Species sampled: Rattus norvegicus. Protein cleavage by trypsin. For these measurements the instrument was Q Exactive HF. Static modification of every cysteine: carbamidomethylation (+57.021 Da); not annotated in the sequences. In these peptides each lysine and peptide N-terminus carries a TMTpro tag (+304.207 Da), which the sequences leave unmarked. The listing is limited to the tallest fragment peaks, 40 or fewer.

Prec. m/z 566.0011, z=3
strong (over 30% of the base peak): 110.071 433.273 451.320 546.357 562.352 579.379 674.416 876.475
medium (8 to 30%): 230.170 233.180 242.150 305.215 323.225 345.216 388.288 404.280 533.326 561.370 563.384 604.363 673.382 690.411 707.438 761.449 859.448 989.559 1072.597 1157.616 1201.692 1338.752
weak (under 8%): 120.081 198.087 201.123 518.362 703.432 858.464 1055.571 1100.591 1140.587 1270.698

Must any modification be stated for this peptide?
None.

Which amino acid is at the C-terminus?
Lysine, K.

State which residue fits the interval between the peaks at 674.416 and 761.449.
They sit 87.033 apart, and that matches serine (S) (residue mass 87.032).

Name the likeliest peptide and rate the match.
QLQSDLQQK
Estimated confidence: very high, 99%

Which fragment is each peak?
876.48 b5; 433.27 b1; 451.32 y1; 546.36 b2; 579.38 y2; 674.42 b3; 562.35 y2-NH3; 690.41 y3-NH3; 305.22 intact tag; 707.44 y3; 561.37 y2-H2O; 242.15 LQ internal; 761.45 b4; 989.56 b6; 859.45 b5-NH3; 1100.59 b7-NH3; 858.46 b5-H2O; 518.36 a2

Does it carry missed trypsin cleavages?
Count: 0.

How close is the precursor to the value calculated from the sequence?
That is an error of +0.1 ppm, since the calculated m/z is 566.0010.

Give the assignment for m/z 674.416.
Peak m/z 674.416 -> b3: the first 3 residues (QLQ), charge 1+.